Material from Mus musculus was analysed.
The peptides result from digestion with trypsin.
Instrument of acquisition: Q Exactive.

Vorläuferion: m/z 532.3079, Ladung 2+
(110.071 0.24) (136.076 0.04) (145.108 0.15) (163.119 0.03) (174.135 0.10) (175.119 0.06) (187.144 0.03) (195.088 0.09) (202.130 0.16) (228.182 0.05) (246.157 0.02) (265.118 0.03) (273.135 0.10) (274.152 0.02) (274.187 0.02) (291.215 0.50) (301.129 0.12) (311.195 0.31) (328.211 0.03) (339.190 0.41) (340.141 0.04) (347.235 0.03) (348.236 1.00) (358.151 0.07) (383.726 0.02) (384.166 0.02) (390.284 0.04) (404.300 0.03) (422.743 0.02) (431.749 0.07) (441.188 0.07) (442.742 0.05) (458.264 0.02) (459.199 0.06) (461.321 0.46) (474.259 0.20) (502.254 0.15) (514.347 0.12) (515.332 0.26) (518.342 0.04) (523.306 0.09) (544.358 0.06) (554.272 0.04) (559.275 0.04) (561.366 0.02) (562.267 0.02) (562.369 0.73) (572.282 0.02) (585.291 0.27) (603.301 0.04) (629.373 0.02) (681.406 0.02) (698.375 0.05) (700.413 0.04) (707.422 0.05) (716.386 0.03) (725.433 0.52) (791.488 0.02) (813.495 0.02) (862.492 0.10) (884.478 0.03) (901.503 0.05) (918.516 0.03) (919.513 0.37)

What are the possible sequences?
1) (itraq4)-GHYTIGK(itraq4) - firm, 99%

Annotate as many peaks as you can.
291.22 (y1); 348.24 (y2); 461.32 (y3); 562.37 (y4); 725.43 (y5); 862.49 (y6); 431.75 (y6++); 202.13 (b1); 339.19 (b2); 502.25 (b3); 603.30 (b4); 716.39 (b5); 274.19 (y1-NH3); 544.36 (y4-H2O); 707.42 (y5-H2O); 422.74 (y6-H2O++); 585.29 (b4-H2O); 698.38 (b5-H2O); 174.14 (a1); 311.20 (a2); 474.26 (a3); 523.31 (precursor-H2O++); 265.12 (int. YT); 273.14 (int. HY-CO); 301.13 (int. HY); 110.07 (Imm-H); 136.08 (Imm-Y); 145.11 (cleaved tag)

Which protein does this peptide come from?
Tubulin alpha-1A chain (Tuba1a, P68369), residues 106 to 112; the same sequence is also encoded elsewhere (other genes: 5).

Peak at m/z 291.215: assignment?
m/z 291.215 is identified as y1, representing the last residue (K), charge 1+.

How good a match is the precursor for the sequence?
m/z calculated: 532.3106. Resulting error: -5.0 ppm.

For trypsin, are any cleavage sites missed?
None present.